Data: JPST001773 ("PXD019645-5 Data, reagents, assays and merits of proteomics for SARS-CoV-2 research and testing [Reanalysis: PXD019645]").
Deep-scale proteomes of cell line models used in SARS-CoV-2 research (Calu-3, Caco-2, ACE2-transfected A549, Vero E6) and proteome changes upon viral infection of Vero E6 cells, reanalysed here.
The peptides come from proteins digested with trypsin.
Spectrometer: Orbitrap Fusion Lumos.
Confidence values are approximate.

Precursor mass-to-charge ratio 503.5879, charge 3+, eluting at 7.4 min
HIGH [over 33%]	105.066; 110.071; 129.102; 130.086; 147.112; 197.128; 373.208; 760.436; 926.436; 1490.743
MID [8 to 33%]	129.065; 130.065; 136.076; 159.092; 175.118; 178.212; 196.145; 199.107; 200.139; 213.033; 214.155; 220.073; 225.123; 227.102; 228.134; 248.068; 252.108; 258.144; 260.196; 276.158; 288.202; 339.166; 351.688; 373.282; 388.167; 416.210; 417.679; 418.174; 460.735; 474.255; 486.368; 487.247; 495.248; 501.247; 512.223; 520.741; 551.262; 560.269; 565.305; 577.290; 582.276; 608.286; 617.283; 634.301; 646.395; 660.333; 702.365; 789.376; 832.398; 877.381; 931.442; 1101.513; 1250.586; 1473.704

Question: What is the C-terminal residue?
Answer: Lysine, K.

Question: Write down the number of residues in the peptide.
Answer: 12 residues long.

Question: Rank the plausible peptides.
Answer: QLNLNHEWTPEK [confident, 99%]

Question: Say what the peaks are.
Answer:
ion	m/z
y3	373.208
y1	147.112
y7	926.436
imm H	110.071
y1-H2O	129.102
y1-NH3	130.086
b5-H2O	565.305
y8 2+	520.741
a2	214.155
y4	474.255
y6	789.376
y10-NH3	1250.586
y5	660.333
b3-NH3	339.166
internal PE	227.102
y2-H2O	258.144
internal TP	199.107
b7-H2O 2+	416.210
internal LN-CO	200.139
y10 2+	634.301
internal LN	228.134
b7-NH3	832.398
y2	276.158
internal NH	252.108
b9-NH3 2+	560.269
y9 2+	577.290
y8-NH3 2+	512.223
b2-NH3	225.123
b6-H2O 2+	351.688
b6-H2O	702.365
imm W	159.092